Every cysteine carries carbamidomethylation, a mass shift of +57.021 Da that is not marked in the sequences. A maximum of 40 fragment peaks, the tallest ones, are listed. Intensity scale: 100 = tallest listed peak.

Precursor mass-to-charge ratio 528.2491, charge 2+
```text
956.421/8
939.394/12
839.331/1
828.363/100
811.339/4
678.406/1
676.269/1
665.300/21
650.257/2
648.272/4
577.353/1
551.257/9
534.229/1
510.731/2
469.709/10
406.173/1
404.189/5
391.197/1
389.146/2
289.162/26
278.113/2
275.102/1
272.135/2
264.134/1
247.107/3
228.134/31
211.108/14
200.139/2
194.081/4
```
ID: VQYNFDNR
Match confidence: firm
Monoisotopic mass: 1054.4832 Da; Mass error: +0.4 ppm; Intensity explained: 93%; Backbone bonds with an ion: 6 of 7; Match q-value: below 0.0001; Protein's organism: Chaetomium thermophilum
Peak identities: {"a2": 200.139, "b2-NH3": 211.108, "b2": 228.134, "y2-NH3": 272.135, "int(YN)": 278.113, "y2": 289.162, "b3": 391.197, "y3": 404.189, "y6-NH3++": 406.173, "y7-H2O++": 469.709, "y4-NH3": 534.229, "y4": 551.257, "y5-NH3": 648.272, "y5": 665.300, "y6-NH3": 811.339, "y6": 828.363, "y7-NH3": 939.394, "y7": 956.421}

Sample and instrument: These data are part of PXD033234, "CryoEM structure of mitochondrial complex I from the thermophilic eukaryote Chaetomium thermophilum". This one is from Thermochaetoides thermophila. The sample: material: purified mitochondrial complex I. Proteins were cut into peptides with trypsin. MS2 spectra: HCD, acquired on Orbitrap Fusion Lumos.